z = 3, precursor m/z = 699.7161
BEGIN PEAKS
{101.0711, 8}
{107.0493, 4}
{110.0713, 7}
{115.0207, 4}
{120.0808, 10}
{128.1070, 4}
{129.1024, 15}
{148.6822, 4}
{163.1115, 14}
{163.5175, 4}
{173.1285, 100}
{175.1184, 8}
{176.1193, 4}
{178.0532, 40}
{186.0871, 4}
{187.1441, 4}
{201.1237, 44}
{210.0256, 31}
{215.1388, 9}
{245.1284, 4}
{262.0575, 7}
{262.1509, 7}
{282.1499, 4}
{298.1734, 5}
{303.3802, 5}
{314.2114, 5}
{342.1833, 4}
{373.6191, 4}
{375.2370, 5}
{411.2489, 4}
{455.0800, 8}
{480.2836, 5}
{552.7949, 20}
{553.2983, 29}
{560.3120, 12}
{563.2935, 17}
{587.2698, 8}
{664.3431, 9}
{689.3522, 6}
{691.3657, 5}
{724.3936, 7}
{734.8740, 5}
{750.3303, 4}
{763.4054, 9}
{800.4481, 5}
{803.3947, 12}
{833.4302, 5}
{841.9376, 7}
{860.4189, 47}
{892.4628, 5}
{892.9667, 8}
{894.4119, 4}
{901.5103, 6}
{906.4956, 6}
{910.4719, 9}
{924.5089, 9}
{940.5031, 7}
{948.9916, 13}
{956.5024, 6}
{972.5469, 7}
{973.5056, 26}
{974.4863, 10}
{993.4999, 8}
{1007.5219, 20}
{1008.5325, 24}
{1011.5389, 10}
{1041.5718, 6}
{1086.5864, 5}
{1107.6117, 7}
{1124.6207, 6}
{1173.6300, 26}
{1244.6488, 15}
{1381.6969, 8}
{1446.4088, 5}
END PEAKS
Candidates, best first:
1) TVLTTLSHASILGNENAISR (confidence 99%)
Formula: C89H153N27O31
Share of listed intensity explained: 51%
Backbone bonds with an ion: 16 of 19
Fragment matches: [(175.1184, "y1"), (262.1509, "y2"), (375.2370, "y3"), (560.3120, "y5"), (689.3522, "y6"), (803.3947, "y7"), (860.4189, "y8"), (973.5056, "y9"), (1086.5864, "y10"), (1173.6300, "y11"), (1244.6488, "y12"), (1381.6969, "y13"), (691.3657, "y13++"), (734.8740, "y14++"), (841.9376, "y16++"), (892.4628, "y17++"), (948.9916, "y18++"), (201.1237, "b2"), (314.2114, "b3"), (924.5089, "b9"), (1011.5389, "b10"), (1124.6207, "b11"), (833.4302, "y16-NH3++"), (940.5031, "y18-NH3++"), (906.4956, "b9-H2O"), (173.1285, "a2"), (186.0871, "int NA"), (187.1441, "int LT-CO"), (215.1388, "int LT"), (110.0713, "imm(H)"), (892.9667, "y17++ isotope")]

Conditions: Digestion enzyme: trypsin. Acquisition details: instrument Q Exactive, fragmentation HCD.